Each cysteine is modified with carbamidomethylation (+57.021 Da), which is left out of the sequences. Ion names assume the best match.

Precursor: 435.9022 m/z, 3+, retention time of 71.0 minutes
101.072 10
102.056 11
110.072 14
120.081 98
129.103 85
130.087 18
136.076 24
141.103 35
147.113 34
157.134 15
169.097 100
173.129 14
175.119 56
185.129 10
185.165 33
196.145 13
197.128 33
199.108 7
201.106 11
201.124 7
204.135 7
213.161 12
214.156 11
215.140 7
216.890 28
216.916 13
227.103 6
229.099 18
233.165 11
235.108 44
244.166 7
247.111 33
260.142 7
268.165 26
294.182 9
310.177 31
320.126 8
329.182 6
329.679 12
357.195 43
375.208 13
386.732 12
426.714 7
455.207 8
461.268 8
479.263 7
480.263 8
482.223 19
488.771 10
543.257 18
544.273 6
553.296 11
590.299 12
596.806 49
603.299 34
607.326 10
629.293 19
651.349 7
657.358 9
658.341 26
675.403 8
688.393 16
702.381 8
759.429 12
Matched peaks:
m/z 129.10: y1-18
m/z 596.81: y11^2+
m/z 147.11: y1
m/z 658.34: b6
m/z 130.09: y1-17
m/z 173.13: a2
m/z 553.30: y10^2+
m/z 102.06: Imm-E
m/z 101.07: Imm-Q
m/z 201.12: b2
m/z 329.18: b3
Proposed peptide: LSQELSTVATEK
Chance of being right: 70%
Also possible: none in contention
Observed mass: 1304.685 Da

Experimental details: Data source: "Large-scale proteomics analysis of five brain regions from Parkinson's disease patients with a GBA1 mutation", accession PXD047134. The sample derives from Homo sapiens. Non-targeted proteomics of post-mortem brain tissue from Parkinson's disease patients with a GBA1 mutation, idiopathic Parkinson's disease patients and matched controls. The study asks how protein levels and pathways differ between these groups across five brain regions. The sample: material: brain tissue; clinical group: idiopathic Parkinson's disease. Digestion was done with trypsin. Mass spectrometer: Q Exactive HF. Fragmentation method: HCD.